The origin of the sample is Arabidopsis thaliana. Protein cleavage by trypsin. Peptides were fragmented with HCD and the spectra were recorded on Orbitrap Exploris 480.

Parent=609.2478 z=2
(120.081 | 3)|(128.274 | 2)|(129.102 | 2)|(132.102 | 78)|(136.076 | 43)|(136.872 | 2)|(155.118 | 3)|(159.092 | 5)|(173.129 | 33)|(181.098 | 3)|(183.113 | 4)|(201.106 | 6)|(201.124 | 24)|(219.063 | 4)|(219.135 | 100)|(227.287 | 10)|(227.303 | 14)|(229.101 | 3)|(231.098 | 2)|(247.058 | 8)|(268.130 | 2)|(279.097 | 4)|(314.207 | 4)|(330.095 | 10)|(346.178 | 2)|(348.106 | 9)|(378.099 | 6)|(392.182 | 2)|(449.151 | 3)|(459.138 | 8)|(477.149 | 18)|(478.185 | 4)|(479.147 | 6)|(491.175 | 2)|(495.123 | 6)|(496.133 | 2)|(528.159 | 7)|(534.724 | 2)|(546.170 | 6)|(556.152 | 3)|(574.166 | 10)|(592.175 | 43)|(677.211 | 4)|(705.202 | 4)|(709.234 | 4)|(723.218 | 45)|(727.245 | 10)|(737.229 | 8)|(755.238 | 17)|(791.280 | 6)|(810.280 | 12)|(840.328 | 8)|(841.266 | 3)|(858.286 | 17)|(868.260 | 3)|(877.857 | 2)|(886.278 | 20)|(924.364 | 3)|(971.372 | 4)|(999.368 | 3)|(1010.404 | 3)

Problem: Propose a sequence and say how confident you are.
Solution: MPC[+45.9877]TEDYLSL, 0.99

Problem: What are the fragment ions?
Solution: {"132.102": "y(1) +L", "219.135": "y(2) +S", "229.101": "b(2) +MP", "378.099": "b(3) +C[+45.9877]", "479.147": "b(4) +T", "723.218": "b(6) +ED", "886.278": "b(7) +Y", "999.368": "b(8) +L", "201.124": "y(2)-H2O", "314.207": "y(3)-H2O", "705.202": "b(6)-H2O", "201.106": "a(2)", "858.286": "a(7)", "971.372": "a(8)", "219.063": "PC[+45.9877]-CO internal", "231.098": "TE internal", "247.058": "PC[+45.9877] internal", "279.097": "DY internal", "330.095": "PC[+45.9877]T-H2O internal", "348.106": "PC[+45.9877]T internal", "392.182": "DYL internal", "477.149": "PC[+45.9877]TE internal", "495.123": "C[+45.9877]TED internal", "592.175": "PC[+45.9877]TED internal", "755.238": "PC[+45.9877]TEDY internal", "136.076": "imm(Y)"}

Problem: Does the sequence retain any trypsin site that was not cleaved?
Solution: None were missed.

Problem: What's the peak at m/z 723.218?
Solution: m/z 723.218 is labelled b(6), which refers to the first 6 residues (MPCTED), charge 1+.

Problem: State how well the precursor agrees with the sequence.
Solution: Theory gives m/z 609.2480; the error is then -0.3 ppm.

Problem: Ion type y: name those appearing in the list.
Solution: y1 and y2.